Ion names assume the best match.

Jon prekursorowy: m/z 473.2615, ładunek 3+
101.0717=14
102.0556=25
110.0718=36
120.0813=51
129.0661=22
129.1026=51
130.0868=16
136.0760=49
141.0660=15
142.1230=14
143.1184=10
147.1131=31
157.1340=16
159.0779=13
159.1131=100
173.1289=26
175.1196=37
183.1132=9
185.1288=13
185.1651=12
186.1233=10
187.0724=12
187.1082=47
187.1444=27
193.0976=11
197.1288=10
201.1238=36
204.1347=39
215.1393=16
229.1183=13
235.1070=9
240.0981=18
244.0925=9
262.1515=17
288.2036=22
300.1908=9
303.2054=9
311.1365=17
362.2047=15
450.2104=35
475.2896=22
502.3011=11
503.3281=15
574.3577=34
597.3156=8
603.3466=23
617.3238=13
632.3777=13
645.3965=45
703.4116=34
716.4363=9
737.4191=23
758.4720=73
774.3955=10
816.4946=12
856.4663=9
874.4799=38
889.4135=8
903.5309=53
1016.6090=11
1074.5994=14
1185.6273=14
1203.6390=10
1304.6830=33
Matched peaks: y1 +K (147.1131); y2 +G (204.1347); y3 +V (303.2054); y7 (737.4191); y8 +H (874.4799); y10 +SL (1074.5994); y11 +E (1203.6390); y12 +T (1304.6830); b2 +LT (215.1393); y1-18 (129.1026); y1-17 (130.0868); y2-18 (186.1233); y2-17 (187.1082); y6-18 (632.3777); y8-18 (856.4663); y11-18 (1185.6273); b2-18 (197.1288); a2 (187.1444); VTV internal (300.1908); imm(E) (102.0556); imm(H) (110.0718); imm(F) (120.0813)
Top candidate: LTESLHSFVTVGK (0.99)
PTMs: none; Elemental formula: C64H104N16O20; Calculated monoisotopic mass: 1416.7613 Da; Precursor mass error: +1.0 ppm; Matched intensity: 36%; Cleavages seen: 8 of 12; Protein match: Immunodominant antigen, putative (Tb07.5F10.700, Q57UM8); Residues: 872-884; Taxon: Trypanosoma brucei; Precursor neutral mass: 1416.763 Da; Stretches of unproven order: S4-L5, S7-T10

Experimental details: The analysed material came from Trypanosoma brucei. Sample details: material: cells; time: bloodstream form. Protease for the digest: trypsin. Source instrument: Q Exactive. Peaks come from MaxQuant's processed lists, in which most multiply charged fragments are given as 1+.